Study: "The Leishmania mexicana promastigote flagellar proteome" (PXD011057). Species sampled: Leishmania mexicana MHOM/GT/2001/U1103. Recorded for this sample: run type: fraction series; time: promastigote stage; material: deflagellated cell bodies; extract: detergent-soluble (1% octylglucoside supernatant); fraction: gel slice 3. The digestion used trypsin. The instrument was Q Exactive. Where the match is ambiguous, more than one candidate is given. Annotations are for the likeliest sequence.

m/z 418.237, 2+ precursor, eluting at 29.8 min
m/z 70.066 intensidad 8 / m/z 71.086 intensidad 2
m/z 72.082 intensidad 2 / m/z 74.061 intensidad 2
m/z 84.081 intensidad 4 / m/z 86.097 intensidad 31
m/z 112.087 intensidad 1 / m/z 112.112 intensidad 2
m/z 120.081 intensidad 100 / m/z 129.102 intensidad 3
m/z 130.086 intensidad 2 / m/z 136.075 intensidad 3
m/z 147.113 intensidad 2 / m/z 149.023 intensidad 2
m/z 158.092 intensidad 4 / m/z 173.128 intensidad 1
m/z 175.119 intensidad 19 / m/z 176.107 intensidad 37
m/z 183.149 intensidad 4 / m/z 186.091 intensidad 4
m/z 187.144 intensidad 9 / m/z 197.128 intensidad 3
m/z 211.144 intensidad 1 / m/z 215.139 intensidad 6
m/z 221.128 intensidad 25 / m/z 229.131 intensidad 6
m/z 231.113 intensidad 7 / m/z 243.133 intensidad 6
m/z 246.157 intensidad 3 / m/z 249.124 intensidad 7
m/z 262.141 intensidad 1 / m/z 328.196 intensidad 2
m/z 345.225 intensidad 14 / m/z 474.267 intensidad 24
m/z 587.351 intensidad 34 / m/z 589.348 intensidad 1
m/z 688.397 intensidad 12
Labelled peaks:
  175.119 y1
  246.157 y2
  345.225 y3
  474.267 y4
  587.351 y5
  688.397 y6
  249.124 b2
  158.092 y1-NH3
  229.131 y2-NH3
  328.196 y3-NH3
  231.113 b2-H2O
  221.128 a2
  187.144 internal-TL-CO
  197.128 internal-TL-H2O
  215.139 internal-TL
  243.133 internal-LE
  72.082 imm V
  74.061 imm T
  86.097 imm L/I
  112.087 imm R-NH3
  120.081 imm F
Best hit: FTLEVAR (prob. 99%)
Chemical formula: C38H62N10O11
Intensity explained: 80%
Cleavages seen: 6 of 6
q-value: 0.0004
Protein: Uncharacterized protein (LMXM_36_5100, E9ATU4)
Species: Leishmania mexicana
Observed mass: 834.459 Da
Stretches of unproven order: none